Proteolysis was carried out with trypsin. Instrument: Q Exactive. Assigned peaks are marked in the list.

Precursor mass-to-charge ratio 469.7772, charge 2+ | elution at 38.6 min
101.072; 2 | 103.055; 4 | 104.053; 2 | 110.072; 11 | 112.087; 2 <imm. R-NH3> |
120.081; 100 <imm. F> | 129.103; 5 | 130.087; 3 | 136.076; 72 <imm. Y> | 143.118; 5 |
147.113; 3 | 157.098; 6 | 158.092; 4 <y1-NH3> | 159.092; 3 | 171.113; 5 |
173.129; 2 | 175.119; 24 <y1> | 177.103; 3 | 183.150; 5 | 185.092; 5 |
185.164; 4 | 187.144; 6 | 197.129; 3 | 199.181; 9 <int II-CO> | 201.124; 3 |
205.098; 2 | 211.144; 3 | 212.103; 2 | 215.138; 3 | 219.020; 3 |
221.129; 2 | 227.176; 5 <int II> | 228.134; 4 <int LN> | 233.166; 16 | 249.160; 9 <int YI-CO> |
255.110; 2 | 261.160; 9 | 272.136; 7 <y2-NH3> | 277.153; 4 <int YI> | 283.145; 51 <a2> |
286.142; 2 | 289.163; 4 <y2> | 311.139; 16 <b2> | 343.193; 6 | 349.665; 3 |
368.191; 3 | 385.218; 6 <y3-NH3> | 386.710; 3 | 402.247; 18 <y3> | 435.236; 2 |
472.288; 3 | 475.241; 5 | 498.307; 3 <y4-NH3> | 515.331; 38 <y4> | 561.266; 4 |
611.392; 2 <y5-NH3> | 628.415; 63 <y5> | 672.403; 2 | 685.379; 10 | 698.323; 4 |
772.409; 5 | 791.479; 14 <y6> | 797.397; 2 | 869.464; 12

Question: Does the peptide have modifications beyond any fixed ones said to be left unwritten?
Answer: No, nothing to report.

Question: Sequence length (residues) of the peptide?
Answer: Length: 7 residues.

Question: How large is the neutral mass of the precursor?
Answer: 937.540 Da, from (m/z − 1.00728) × 2.

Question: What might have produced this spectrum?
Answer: FYIILNR
Reliability: 99%

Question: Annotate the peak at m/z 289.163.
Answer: The peak at m/z 289.163 is the ion y2, which here means the last 2 residues (NR), charge 1+.

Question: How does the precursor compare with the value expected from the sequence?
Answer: The error is +1.4 ppm relative to the theoretical m/z of 469.7765.